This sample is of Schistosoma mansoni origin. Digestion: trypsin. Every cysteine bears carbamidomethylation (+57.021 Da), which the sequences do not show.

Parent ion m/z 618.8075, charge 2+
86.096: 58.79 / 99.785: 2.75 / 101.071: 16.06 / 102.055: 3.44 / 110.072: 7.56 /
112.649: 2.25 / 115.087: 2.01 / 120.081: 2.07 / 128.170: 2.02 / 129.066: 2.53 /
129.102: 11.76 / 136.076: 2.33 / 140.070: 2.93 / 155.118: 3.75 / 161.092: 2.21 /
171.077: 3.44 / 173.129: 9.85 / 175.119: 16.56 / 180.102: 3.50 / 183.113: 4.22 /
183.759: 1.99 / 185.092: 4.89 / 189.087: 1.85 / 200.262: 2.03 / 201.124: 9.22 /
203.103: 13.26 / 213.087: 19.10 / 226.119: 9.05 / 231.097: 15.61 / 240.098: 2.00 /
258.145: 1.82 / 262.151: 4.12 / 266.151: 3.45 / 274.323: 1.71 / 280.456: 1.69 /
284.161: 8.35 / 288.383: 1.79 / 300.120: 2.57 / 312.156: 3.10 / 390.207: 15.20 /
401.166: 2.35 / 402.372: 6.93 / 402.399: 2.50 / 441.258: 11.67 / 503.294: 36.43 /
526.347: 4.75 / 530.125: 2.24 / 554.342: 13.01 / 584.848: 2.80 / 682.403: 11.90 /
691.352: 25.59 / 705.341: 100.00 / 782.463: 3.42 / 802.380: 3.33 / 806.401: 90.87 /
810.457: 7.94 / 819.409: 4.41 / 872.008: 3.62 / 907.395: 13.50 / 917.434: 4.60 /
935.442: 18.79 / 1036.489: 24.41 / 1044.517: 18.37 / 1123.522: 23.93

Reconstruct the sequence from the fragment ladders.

Neutral precursor mass: 1235.600 Da, from m/z 618.8075 at charge 2+.

y ions: C-terminus first, starting mass water plus a proton (19.018):
y1 175.119: +156.101 = R
y2 262.151: +87.032 = S
y3 390.207: +128.056 = Q
y4 503.294: +113.087 = L/I
y 806.401: +303.107 = a gap (residues unknown)
y 935.442: +129.041 = E
y 1036.489: +101.047 = T
y 1123.522: +87.033 = S
What is left from the last y ion to MH+: 113.09 = L/I

Result: LSTE<303.107>LQSR, incomplete where a mass is shown. I and L are not distinguished.

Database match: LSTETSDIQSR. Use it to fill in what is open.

303.107 = TSD (calculated 303.107)
The peptide's calculated mass is 1235.599 Da.

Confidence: 99%
Labelled peaks: {"86.096": "immonium L/I", "101.071": "immonium Q", "102.055": "immonium E", "161.092": "internal ST-CO", "171.077": "internal ST-H2O", "173.129": "a2", "175.119": "y1", "183.113": "b2-H2O", "189.087": "internal ST", "201.124": "b2", "203.103": "internal TE-CO", "213.087": "internal TE-H2O", "231.097": "internal TE", "262.151": "y2", "284.161": "b3-H2O", "390.207": "y3", "503.294": "y4", "806.401": "y7", "917.434": "y8-H2O", "935.442": "y8", "1036.489": "y9", "1123.522": "y10"}